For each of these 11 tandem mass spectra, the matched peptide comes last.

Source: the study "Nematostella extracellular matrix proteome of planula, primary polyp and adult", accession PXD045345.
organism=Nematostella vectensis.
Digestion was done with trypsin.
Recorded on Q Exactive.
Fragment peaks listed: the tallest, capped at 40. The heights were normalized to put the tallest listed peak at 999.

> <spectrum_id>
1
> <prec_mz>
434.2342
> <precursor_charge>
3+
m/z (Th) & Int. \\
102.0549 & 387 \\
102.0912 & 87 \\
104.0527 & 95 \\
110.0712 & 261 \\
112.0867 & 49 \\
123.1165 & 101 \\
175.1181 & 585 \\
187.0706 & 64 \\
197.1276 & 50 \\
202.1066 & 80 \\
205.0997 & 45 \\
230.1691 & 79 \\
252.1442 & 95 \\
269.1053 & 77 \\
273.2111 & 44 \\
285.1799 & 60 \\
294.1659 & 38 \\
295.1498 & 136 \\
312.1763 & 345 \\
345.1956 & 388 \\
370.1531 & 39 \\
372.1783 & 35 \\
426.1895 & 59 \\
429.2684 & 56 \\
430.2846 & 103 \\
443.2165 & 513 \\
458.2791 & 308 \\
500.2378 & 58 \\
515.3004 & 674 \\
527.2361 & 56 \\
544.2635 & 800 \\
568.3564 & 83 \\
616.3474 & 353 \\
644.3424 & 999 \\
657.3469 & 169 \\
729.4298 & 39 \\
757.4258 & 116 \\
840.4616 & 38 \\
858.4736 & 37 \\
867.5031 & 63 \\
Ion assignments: imm. E = 102.0549 | imm. M = 104.0527 | imm. H = 110.0712 | imm. R-NH3 = 112.0867 | y1 = 175.1181 | internal-GE = 187.0706 | tag ion = 230.1691 | internal-MH = 269.1053 | y2-H2O = 294.1659 | y2-NH3 = 295.1498 | y2 = 312.1763 | b1 = 345.1956 | internal-TMH = 370.1531 | y3-NH3 = 426.1895 | a2 = 430.2846 | y3 = 443.2165 | b2 = 458.2791 | b3 = 515.3004 | y4-NH3 = 527.2361 | y4 = 544.2635 | a4 = 616.3474 | b4 = 644.3424 | y5 = 657.3469 | a5 = 729.4298 | b5 = 757.4258 | b6-H2O = 840.4616 | b6 = 858.4736
Top hit: (tmt)-DLGELTMHR (0.99)
Matched intensity: 89%
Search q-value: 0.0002
Neutral mass: 1299.681 Da

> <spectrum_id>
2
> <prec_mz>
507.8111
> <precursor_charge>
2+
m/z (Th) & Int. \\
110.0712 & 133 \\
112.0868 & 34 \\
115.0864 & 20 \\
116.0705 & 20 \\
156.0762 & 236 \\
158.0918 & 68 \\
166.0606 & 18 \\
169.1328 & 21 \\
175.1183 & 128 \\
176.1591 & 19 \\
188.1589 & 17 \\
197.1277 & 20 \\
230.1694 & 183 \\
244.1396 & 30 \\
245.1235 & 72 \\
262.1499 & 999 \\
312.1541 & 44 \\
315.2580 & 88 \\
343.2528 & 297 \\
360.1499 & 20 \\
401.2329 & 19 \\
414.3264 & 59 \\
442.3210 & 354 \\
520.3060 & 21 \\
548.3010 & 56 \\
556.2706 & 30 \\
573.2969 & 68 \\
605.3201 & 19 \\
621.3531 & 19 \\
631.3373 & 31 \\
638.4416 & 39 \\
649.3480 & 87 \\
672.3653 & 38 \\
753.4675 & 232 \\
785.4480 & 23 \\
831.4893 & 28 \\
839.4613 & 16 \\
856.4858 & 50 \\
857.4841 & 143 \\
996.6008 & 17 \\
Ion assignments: imm. R-NH3 = 112.0868 | y1-NH3 = 158.0918 | internal-VP-CO = 169.1328 | y1 = 175.1183 | internal-VP = 197.1277 | tag ion = 230.1694 | y2-H2O = 244.1396 | y2-NH3 = 245.1235 | y2 = 262.1499 | internal-PVD = 312.1541 | a1 = 315.2580 | b1 = 343.2528 | y3-NH3 = 360.1499 | a2 = 414.3264 | b2 = 442.3210 | y5-NH3 = 556.2706 | y5 = 573.2969 | b4 = 638.4416 | y6 = 672.3653 | b5 = 753.4675
Top hit: (tmt)-LVPVDSR (0.99)
Matched intensity: 74%
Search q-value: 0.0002
Neutral mass: 1013.608 Da

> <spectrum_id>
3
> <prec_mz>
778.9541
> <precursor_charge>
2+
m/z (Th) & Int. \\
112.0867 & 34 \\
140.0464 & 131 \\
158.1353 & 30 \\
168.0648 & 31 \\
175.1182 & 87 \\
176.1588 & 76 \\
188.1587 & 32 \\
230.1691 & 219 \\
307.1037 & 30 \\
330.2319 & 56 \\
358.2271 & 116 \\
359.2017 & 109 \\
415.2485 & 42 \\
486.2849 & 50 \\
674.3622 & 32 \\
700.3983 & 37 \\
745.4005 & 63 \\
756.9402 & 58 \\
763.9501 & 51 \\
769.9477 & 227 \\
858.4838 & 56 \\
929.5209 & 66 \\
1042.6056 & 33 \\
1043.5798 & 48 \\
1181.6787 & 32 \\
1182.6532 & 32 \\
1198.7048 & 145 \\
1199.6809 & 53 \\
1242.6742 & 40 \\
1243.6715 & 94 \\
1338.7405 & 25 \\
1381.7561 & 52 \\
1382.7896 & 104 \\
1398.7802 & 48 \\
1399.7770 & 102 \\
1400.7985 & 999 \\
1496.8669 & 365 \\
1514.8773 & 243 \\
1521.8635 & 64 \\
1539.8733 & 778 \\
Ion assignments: imm. R-NH3 = 112.0867 | y1 = 175.1182 | tag ion = 230.1691 | a1 = 330.2319 | b1 = 358.2271 | y3 = 359.2017 | b2 = 415.2485 | b3 = 486.2849 | b5 = 674.3622 | b6 = 745.4005 | parent-H2O++ = 769.9477 | b7 = 858.4838 | b8 = 929.5209 | b9 = 1042.6056 | b10-NH3 = 1181.6787 | y12-NH3 = 1182.6532 | b10 = 1198.7048 | y12 = 1199.6809 | b12 = 1382.7896
Top hit: (tmt)-QGATSAIALRPSR (0.99)
Matched intensity: 32%
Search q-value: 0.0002
Neutral mass: 1555.894 Da

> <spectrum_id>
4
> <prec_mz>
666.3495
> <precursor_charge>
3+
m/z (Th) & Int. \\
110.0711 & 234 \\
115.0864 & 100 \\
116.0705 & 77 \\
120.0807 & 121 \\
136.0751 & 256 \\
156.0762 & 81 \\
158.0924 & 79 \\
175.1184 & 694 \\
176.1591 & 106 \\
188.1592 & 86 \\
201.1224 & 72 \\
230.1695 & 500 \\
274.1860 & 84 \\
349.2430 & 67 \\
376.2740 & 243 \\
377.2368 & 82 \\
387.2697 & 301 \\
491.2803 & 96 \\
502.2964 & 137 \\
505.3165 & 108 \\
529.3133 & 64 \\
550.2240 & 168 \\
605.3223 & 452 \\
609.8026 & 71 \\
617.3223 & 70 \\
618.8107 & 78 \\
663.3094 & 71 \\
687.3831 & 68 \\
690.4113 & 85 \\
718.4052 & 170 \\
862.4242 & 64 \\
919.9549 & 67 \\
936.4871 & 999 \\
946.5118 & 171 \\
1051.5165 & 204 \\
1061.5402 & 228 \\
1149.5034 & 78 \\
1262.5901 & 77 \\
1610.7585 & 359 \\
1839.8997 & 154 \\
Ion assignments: imm. F = 120.0807 | imm. Y = 136.0751 | y1-NH3 = 158.0924 | y1 = 175.1184 | tag ion = 230.1695 | y2 = 274.1860 | a1 = 349.2430 | b1 = 377.2368 | y3 = 387.2697 | b2 = 491.2803 | y4 = 502.2964 | internal-DDYR = 550.2240 | b3 = 605.3223 | y5 = 617.3223 | a4 = 690.4113 | b4 = 718.4052 | b12++ = 862.4242 | y7 = 936.4871 | b6 = 946.5118 | y8 = 1051.5165 | b7 = 1061.5402 | y9-NH3 = 1149.5034 | y10-NH3 = 1262.5901 | b11 = 1610.7585
Top hit: (tmt)-FNNIIDDYRDDLVR (0.99)
Matched intensity: 77%
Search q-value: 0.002
Neutral mass: 1996.027 Da

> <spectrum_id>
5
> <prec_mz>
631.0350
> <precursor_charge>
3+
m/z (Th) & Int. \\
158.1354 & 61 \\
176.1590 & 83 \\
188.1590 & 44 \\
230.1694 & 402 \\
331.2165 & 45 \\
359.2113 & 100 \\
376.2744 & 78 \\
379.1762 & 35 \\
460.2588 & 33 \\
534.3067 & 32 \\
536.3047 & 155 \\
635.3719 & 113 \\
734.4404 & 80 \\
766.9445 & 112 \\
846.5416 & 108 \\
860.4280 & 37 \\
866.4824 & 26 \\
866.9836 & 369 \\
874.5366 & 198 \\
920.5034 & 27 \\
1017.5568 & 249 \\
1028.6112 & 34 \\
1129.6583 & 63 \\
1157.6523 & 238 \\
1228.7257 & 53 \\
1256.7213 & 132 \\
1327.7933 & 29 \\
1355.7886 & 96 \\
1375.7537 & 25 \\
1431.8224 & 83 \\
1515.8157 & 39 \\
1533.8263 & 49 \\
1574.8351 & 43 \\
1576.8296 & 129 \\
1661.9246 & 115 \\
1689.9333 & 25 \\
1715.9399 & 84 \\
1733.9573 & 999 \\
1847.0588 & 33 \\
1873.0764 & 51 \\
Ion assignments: tag ion = 230.1694 | a1 = 331.2165 | b1 = 359.2113 | y1 = 376.2744 | b2 = 460.2588 | y2 = 536.3047 | y3 = 635.3719 | y4 = 734.4404 | y10++ = 766.9445 | a4 = 846.5416 | b4 = 874.5366 | y6 = 920.5034 | y7 = 1017.5568 | b6 = 1028.6112 | a7 = 1129.6583 | b7 = 1157.6523 | a8 = 1228.7257 | b8 = 1256.7213 | a9 = 1327.7933 | b9 = 1355.7886 | y9 = 1431.8224 | b10 = 1515.8157
Top hit: (tmt)-ETGK(tmt)PGEVVC(cam)K(tmt) (0.99)
Matched intensity: 52%
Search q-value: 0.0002
Neutral mass: 1890.083 Da

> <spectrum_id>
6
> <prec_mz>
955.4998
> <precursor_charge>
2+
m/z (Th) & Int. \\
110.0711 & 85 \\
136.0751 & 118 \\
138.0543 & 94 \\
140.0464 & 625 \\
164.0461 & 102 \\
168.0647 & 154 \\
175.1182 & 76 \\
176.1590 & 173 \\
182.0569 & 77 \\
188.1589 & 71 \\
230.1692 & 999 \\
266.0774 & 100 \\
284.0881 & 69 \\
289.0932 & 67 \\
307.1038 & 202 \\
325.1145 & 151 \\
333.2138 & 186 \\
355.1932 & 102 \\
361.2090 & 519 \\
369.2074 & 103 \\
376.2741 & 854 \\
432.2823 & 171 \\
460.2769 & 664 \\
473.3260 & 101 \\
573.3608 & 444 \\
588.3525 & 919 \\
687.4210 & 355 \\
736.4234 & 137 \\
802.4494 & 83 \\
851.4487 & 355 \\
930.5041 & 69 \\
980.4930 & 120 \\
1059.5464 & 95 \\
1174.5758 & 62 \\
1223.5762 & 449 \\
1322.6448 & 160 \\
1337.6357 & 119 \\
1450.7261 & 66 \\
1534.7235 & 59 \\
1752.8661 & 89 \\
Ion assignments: imm. Y = 136.0751 | tag ion = 230.1692 | a1 = 333.2138 | b1 = 361.2090 | y1 = 376.2741 | a2 = 432.2823 | b2 = 460.2769 | b3 = 573.3608 | y3 = 588.3525 | y4 = 687.4210 | b4 = 736.4234 | y5 = 802.4494 | b5 = 851.4487 | y6 = 930.5041 | b6 = 980.4930 | y7 = 1059.5464 | y8 = 1174.5758 | b8 = 1223.5762 | b9 = 1322.6448 | y9 = 1337.6357 | y10 = 1450.7261 | b11 = 1534.7235
Top hit: (tmt)-MVIYDEQDVPDK(tmt) (0.99)
Matched intensity: 74%
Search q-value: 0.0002
Neutral mass: 1908.985 Da

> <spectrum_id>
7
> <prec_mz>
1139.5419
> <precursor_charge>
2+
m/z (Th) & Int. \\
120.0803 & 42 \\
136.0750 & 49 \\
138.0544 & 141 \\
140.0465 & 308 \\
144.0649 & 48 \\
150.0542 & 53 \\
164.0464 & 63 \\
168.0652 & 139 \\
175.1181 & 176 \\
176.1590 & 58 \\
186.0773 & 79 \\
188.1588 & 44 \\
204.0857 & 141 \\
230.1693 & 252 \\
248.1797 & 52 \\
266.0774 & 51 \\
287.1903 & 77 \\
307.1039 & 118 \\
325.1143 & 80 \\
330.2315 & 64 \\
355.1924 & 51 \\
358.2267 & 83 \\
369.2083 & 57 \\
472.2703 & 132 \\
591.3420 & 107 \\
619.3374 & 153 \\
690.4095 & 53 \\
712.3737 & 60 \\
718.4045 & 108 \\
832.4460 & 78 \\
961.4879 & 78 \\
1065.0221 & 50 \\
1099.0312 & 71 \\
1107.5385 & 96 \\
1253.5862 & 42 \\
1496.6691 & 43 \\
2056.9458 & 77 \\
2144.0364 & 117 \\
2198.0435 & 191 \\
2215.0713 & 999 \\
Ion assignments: imm. F = 120.0803 | imm. Y = 136.0750 | y1 = 175.1181 | tag ion = 230.1693 | b1 = 287.1903 | a2 = 330.2315 | b2 = 358.2267 | b3 = 472.2703 | a4 = 591.3420 | b4 = 619.3374 | a5 = 690.4095 | y5 = 712.3737 | b5 = 718.4045 | b6 = 832.4460 | b7 = 961.4879 | parent-CH4SO++ = 1107.5385 | y11-CH4SO = 1253.5862 | y13-CH4SO = 1496.6691
Top hit: (tmt)-GANFVNEM(ox)NGSAEFYLNR (0.99)
Matched intensity: 36%
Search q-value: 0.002
Neutral mass: 2277.069 Da

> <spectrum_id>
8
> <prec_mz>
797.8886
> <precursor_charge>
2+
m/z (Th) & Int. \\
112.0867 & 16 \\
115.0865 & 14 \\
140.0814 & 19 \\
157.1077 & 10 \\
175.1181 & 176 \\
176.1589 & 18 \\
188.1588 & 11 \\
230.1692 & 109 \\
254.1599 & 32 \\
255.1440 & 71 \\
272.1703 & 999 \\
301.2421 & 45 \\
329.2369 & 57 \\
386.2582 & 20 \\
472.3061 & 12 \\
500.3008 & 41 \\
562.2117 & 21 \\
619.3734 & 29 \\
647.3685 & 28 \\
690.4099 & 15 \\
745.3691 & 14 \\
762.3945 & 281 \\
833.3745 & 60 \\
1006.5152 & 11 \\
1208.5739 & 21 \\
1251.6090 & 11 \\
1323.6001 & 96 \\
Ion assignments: imm. R-NH3 = 112.0867 | y1-H2O = 157.1077 | y1 = 175.1181 | tag ion = 230.1692 | y2-H2O = 254.1599 | y2-NH3 = 255.1440 | y2 = 272.1703 | a1 = 301.2421 | b1 = 329.2369 | b2 = 386.2582 | a3 = 472.3061 | b3 = 500.3008 | internal-PFSDD = 562.2117 | a4 = 619.3734 | b4 = 647.3685 | b5-NH3 = 745.3691 | b5 = 762.3945 | y7 = 833.3745 | b7 = 1006.5152 | b9 = 1208.5739 | b10 = 1323.6001
Top hit: (tmt)-VGNFDPFSDDPR (0.99)
Matched intensity: 96%
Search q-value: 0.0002
Neutral mass: 1593.763 Da

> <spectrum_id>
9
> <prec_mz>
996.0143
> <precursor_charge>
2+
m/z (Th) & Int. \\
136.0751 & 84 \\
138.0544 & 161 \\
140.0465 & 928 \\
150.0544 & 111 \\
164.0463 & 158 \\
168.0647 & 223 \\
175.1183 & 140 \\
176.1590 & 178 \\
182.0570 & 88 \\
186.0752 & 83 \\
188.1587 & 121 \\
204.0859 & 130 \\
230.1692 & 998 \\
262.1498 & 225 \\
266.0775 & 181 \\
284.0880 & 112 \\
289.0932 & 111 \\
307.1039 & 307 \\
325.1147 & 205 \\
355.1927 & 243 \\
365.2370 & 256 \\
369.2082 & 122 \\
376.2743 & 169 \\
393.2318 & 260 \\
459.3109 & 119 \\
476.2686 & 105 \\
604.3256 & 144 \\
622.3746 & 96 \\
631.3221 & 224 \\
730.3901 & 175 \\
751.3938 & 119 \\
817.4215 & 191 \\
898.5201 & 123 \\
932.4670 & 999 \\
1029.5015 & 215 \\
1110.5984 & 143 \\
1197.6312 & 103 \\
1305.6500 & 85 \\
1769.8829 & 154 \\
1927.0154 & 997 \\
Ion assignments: imm. Y = 136.0751 | tag ion = 230.1692 | y1 = 376.2743 | y2-CH4SO = 459.3109 | y3-CH4SO = 622.3746 | b4 = 631.3221 | b5 = 730.3901 | b6 = 817.4215 | y5-CH4SO = 898.5201 | b8 = 1029.5015 | y7-CH4SO = 1110.5984 | y8-CH4SO = 1197.6312 | b10 = 1305.6500
Top hit: (tmt)-SGQEVSPDLYYM(ox)K(tmt) (0.90)
Matched intensity: 28%
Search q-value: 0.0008
Neutral mass: 1990.014 Da

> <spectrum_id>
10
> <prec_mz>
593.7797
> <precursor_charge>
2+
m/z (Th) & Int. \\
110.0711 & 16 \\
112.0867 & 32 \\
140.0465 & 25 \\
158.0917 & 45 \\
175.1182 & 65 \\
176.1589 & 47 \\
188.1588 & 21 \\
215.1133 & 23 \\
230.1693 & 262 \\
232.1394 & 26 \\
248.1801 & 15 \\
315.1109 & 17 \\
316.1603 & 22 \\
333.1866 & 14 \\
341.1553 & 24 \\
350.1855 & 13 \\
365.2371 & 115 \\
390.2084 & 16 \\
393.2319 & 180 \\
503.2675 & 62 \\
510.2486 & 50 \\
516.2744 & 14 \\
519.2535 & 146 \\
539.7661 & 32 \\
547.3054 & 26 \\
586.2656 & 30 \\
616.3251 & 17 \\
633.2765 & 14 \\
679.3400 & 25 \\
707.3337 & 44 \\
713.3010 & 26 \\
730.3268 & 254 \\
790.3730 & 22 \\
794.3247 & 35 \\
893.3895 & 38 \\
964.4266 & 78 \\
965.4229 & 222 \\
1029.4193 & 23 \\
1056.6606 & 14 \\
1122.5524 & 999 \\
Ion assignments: imm. R-NH3 = 112.0867 | y1-NH3 = 158.0917 | y1 = 175.1182 | y2-NH3 = 215.1133 | tag ion = 230.1693 | y2 = 232.1394 | y3-NH3 = 316.1603 | y3 = 333.1866 | a1 = 365.2371 | b1 = 393.2319 | b3 = 547.3054 | y6-CH4SO = 633.2765 | a4 = 679.3400 | b4 = 707.3337 | y7-CH4SO = 730.3268 | b5-CH4SO = 790.3730 | y7 = 794.3247
Top hit: (tmt)-YPGC(cam)M(ox)TGR (0.99)
Matched intensity: 38%
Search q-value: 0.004
Neutral mass: 1185.545 Da

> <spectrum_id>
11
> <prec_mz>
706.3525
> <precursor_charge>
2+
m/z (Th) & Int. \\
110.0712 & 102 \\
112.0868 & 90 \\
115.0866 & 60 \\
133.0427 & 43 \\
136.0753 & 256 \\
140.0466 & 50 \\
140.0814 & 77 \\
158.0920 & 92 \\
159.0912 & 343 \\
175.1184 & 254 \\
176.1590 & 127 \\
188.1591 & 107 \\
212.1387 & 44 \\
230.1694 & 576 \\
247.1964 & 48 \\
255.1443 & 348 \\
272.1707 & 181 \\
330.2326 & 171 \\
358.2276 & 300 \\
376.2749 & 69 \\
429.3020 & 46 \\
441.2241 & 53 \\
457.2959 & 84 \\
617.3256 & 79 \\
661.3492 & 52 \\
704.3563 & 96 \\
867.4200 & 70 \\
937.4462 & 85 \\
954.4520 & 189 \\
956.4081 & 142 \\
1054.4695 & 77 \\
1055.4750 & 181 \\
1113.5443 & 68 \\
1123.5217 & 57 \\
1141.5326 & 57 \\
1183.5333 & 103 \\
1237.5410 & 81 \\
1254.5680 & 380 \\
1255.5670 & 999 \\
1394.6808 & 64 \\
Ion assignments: imm. R-NH3 = 112.0868 | imm. C(cam) = 133.0427 | imm. Y = 136.0753 | y1-NH3 = 158.0920 | imm. W = 159.0912 | y1 = 175.1184 | tag ion = 230.1694 | y2-NH3 = 255.1443 | y2 = 272.1707 | a1 = 330.2326 | b1 = 358.2276 | a2 = 429.3020 | y3-NH3 = 441.2241 | b2 = 457.2959 | b3 = 617.3256 | b4 = 704.3563 | b5 = 867.4200 | b6 = 954.4520 | y8 = 1054.4695
Top hit: (tmt)-QVC(cam)SYSWPR (0.99)
Matched intensity: 53%
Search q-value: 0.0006
Neutral mass: 1410.690 Da